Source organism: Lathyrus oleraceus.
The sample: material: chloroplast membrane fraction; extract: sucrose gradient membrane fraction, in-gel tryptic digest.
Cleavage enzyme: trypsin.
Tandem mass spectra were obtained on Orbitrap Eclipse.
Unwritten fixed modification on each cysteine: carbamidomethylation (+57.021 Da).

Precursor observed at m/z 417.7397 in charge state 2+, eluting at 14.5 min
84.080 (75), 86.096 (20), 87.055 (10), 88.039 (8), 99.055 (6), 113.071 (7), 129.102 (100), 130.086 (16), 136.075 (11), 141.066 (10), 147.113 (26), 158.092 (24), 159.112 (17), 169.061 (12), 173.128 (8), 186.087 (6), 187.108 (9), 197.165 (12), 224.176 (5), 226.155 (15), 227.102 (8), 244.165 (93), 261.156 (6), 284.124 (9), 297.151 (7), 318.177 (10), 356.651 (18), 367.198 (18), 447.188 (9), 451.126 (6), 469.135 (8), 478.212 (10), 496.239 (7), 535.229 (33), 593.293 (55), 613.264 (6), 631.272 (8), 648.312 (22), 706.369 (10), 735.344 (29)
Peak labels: 147.113: y1, 367.198: y3, 496.239: y4, 593.293: y5, 297.151: y5^2+, 129.102: y1-H2O, 130.086: y1-NH3, 224.176: b2-H2O, 284.124: int(PEG), 447.188: int(PEGY), 84.080: immonium K-NH3, 86.096: immonium L/I, 136.075: immonium Y
Ranking: {"KLPEGYK": "almost certain, 99%"}
Formula: C39H63N9O11
Theoretical neutral mass: 833.4647 Da
Share of listed intensity explained: 47%
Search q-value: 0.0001
Source protein: ABC transporter B family member 29, chloroplastic (KIW84_062233, A0A9D4W4J0)
Protein's organism: Pisum sativum
Residues whose order the peaks leave open: K1-L2, G5-Y6
Another precursor seems to contribute: VSLGCGNK, 2+, precursor 417.71. Ions: 187.108: b2, 261.156: y2, 318.177: y3, 535.229: y5, 648.312: y6, 735.344: y7